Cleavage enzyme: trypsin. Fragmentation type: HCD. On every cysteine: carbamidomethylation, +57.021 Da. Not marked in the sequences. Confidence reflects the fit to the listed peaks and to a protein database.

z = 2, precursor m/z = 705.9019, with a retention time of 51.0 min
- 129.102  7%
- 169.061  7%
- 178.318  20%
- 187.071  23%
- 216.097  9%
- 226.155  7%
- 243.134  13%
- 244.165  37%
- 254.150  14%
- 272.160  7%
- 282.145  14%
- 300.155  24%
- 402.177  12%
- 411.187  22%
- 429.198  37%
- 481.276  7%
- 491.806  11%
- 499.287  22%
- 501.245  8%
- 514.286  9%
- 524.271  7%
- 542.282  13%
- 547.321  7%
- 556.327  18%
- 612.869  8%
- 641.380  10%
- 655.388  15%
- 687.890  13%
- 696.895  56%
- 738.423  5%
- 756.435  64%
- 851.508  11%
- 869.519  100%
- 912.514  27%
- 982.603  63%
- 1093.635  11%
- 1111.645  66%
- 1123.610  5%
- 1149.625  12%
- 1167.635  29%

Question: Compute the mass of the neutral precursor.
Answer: 1409.789 Da. Working: subtract the proton mass 1.00728 from the m/z, then multiply by 2.

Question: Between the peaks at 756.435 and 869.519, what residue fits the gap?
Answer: Here the gap is 113.084, a match for leucine or isoleucine (L/I) with its residue mass of 113.084.

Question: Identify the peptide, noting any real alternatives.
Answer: EGIEIITRPGTPK
Certainty: high, 99%

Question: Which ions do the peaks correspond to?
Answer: 129.102: y1-H2O, 169.061: b2-H2O, 187.071: b2, 226.155: y2-H2O, 243.134: int(IE), 244.165: y2, 272.160: a3, 282.145: b3-H2O, 300.155: b3, 411.187: b4-H2O, 429.198: b4, 481.276: y5-H2O, 491.806: y9++, 499.287: y5, 514.286: a5, 524.271: b5-H2O, 542.282: b5, 547.321: y10-H2O++, 556.327: y10++, 612.869: y11++, 641.380: y12++, 655.388: y6, 696.895: prec-H2O++, 738.423: y7-H2O, 756.435: y7, 851.508: y8-H2O, 869.519: y8, 912.514: b8, 982.603: y9, 1093.635: y10-H2O, 1111.645: y10, 1149.625: b11-H2O, 1167.635: b11

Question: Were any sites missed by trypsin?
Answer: No site was missed.

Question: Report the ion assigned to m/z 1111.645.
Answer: The peak at m/z 1111.645 is assigned to y10, which represents the last 10 residues (EIITRPGTPK), charge 1+.